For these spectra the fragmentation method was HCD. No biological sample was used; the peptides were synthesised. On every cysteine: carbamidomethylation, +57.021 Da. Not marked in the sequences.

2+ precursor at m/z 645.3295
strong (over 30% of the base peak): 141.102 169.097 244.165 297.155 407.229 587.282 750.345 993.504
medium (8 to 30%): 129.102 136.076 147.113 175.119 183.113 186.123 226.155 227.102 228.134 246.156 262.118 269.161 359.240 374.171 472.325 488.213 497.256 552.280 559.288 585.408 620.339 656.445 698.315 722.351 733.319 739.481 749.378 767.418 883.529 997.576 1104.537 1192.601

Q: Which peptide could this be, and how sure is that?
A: {"PAQPEFNVYPK": 0.99}

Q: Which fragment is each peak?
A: 993.504: y8; 244.165: y2; 297.155: b3; 169.097: b2; 141.102: a2; 587.282: int. PEFNV; 407.229: y3; 750.345: int. PEFNVY; 552.280: y9-H2O^2+; 488.213: int. PEFN; 136.076: Y immonium; 269.161: a3; 226.155: y2-H2O; 374.171: int. PEF; 227.102: int. PE; 147.113: y1; 1104.537: y9-NH3; 129.102: y1-H2O; 497.256: y8^2+; 620.339: y5; 262.118: int. FN; 1192.601: y10

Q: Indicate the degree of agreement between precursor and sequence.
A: theoretical_mz=645.3299; error=-0.6 ppm.

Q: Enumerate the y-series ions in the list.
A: y1, y2, y3, y5, y8 and y10.

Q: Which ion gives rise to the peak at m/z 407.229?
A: mz=407.229; ion=y3; description=the last 3 residues (YPK), charge 1+

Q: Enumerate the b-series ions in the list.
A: b2 and b3.